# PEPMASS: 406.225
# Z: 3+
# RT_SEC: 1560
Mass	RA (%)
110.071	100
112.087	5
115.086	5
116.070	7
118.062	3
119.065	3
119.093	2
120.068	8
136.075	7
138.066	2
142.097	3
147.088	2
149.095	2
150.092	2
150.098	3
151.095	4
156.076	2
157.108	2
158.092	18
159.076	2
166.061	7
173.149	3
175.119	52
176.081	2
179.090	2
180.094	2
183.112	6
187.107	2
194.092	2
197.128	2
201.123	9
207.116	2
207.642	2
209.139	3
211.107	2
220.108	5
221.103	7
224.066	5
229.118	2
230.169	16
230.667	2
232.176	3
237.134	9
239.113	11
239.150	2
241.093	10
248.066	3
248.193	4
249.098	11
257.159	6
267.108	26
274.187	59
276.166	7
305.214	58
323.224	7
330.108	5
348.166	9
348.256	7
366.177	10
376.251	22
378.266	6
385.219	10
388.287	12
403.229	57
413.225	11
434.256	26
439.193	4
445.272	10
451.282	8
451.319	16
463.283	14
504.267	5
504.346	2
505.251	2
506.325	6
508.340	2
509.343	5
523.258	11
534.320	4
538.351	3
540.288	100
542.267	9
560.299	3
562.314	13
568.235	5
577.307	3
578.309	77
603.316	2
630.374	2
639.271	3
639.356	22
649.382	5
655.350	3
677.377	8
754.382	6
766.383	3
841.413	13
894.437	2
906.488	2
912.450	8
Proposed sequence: [+304.2071]-EQLEHTR
Probability: 99%
Explained intensity: 29%
Cleavages seen: 6 of 6
Precursor neutral mass: 1215.653 Da
Peak labels: 110.071 imm(H), 112.087 imm(R-NH3), 157.108 y1-H2O, 158.092 y1-NH3, 175.119 y1, 207.116 y3++, 276.166 y2, 305.214 cleaved tag, 413.225 y3, 434.256 b1, 534.320 a2, 542.267 y4, 562.314 b2, 655.350 y5, 766.383 y6-NH3

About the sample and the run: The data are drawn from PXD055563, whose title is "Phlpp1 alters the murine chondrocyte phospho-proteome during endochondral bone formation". The material is from Mus musculus. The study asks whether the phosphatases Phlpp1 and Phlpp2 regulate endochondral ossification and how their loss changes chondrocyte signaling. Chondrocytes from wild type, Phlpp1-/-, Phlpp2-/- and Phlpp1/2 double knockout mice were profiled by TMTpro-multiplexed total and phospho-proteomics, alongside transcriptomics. Experimental condition: material: chondrocytes; extract: total protein (unenriched); fraction: 11. Enzyme: trypsin. Source instrument: Orbitrap Fusion Lumos.